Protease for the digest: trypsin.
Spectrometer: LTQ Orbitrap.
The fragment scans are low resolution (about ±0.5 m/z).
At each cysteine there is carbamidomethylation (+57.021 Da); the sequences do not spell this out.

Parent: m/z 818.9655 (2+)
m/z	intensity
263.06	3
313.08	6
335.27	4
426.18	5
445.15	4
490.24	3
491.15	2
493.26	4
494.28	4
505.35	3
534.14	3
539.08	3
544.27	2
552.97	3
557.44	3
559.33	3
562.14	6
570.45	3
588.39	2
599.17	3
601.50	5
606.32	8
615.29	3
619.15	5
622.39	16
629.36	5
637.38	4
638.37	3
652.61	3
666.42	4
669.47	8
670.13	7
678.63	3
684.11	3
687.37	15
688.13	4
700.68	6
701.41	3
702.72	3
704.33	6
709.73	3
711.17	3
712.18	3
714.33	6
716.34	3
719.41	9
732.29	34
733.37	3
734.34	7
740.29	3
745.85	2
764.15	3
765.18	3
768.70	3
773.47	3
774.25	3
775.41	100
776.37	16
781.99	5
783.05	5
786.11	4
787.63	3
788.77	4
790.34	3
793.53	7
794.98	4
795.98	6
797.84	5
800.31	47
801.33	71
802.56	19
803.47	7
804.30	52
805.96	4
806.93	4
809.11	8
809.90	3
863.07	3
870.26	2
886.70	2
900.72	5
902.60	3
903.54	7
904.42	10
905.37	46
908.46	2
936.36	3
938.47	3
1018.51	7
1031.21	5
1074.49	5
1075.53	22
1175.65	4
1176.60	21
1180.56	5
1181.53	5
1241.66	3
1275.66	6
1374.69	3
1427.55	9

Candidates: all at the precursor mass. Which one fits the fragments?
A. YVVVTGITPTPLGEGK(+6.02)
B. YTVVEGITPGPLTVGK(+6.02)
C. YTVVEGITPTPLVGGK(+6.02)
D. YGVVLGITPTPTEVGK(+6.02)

A, sequence YVVVTGITPTPLGEGK(+6.02).

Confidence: confident
Interpreted peaks:
263.06,b2
544.27,b5-H2O
606.32,y6
704.33,a7
714.33,b7-H2O
732.29,b7
733.37,b7 isotope
804.30,y8
905.37,y9
1018.51,y10
1075.53,y11
1176.60,y12
1241.66,b12
1275.66,y13
1374.69,y14
1427.55,b14